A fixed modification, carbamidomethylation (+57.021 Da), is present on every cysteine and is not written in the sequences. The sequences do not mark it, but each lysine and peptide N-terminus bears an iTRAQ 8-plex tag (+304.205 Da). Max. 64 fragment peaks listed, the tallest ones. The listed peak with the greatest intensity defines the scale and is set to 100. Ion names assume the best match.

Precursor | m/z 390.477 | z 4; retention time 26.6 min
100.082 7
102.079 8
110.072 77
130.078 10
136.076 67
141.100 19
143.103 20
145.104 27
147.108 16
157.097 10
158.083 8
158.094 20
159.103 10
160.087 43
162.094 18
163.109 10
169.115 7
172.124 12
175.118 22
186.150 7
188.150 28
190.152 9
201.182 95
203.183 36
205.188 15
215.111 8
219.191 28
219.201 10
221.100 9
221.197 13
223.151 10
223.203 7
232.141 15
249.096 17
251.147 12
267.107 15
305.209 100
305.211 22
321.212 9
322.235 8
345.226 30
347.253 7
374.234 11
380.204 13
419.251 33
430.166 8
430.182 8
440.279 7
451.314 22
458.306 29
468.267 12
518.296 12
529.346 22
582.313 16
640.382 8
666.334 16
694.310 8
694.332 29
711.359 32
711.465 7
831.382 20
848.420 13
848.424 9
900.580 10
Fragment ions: imm H 110.072; imm Y 136.076; b1 419.251; b3 711.359; b3-NH3 694.332; y1 451.314; cleaved tag 305.211; b4-NH3 831.382; b2 582.313; b4 848.420; int YEH 430.166; y3 711.465
Possible identities:
* NYEHLFK: 95%
PTMs: only the fixed ones
Molecular formula: C59[13C]14H111N17[15N]2O18
Intensity explained: 27%
Residues whose order the peaks leave open: L5-F6

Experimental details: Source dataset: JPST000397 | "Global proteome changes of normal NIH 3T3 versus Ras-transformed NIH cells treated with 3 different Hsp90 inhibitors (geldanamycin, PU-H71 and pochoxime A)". The analysed material came from Mus musculus. Sample conditions: material: cultured fibroblast cells; time: 24 h treatment; medium: DMEM with 10% fetal bovine serum; mixed in run: normal NIH-3T3 and Ras-transformed NIH-3T3 cells treated with vehicle (DMSO), geldanamycin, PU-H71 or pochoxime A. The proteins underwent trypsin digestion. The mass spectrometer used for acquisition was TripleTOF 5600.